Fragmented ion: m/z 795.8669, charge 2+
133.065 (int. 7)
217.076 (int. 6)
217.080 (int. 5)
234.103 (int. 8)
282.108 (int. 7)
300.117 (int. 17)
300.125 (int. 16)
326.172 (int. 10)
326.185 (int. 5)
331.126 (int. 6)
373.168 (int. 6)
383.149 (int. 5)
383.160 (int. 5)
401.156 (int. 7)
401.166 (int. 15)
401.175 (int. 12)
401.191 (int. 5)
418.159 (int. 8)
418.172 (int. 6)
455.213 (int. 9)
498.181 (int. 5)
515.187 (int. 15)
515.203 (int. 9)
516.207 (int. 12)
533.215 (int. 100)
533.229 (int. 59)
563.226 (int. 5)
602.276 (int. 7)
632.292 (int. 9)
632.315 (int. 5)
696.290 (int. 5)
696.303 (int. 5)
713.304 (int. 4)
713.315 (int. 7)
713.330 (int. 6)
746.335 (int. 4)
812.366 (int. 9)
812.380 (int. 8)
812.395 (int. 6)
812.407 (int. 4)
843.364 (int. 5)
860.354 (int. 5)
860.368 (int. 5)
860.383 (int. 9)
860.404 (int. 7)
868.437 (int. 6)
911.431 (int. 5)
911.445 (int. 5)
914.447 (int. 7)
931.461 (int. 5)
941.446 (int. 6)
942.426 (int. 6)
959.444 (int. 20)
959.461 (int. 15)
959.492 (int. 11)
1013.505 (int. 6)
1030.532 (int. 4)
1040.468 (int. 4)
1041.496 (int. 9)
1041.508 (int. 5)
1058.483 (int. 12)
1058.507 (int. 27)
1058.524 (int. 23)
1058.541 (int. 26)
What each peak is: y5+ (533.215); y6+ (632.292); b5+ (602.276); b7+ (746.335); b8+ (860.383); b9+ (959.444); b10+ (1058.507); y2-NH3+ (217.080); y3-H2O+ (331.126); y4-H2O+ (418.159); y5-H2O+ (515.203); b8-NH3+ (843.364); b9-H2O+ (941.446); b9-NH3+ (942.426); b10-NH3+ (1041.496); internal PSD-H2O (282.108); internal PSD (300.117); internal PLD (326.172); internal PSDT (401.166); internal PLDE (455.213)
Rank 1: FPLDESGNVVPSDTN [0.90]
Monoisotopic mass: 1589.7209 Da | Precursor error: -1.1 ppm | Matched intensity: 42% | Bond coverage: 5 of 14 | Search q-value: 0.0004 | Source protein: Aldo-keto reductase family 1 member B1 (AKR1B1, P15121) | Residues: 123-137 | Protein's organism: Homo sapiens

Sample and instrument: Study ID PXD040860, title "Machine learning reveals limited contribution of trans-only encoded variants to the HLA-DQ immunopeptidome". The specimen is from Homo sapiens. HLA-DQ-bound peptides were purified with an HLA-DQ-specific antibody from 16 HLA-homozygous B lymphoblastoid cell lines covering 14 frequent HLA-DQ molecules. The data were used to train and evaluate a peptide presentation predictor and to test whether trans-only HLA-DQ alpha/beta variants contribute to the HLA-DQ immunopeptidome. Each cell line's eluate was fractionated by reversed-phase HPLC, and each fraction was run separately. Conditions of this sample: run type: fraction series; strain: IHW09090; material: HLA-homozygous B lymphoblastoid cells; medium: RPMI with 15% fetal bovine serum and sodium pyruvate; extract: HLA-DQ-bound peptides (SPVL3 antibody affinity eluate); fraction: RP-HPLC fraction 20. These peptides were analyzed without prior protease digestion. Instrument: TripleTOF 5600.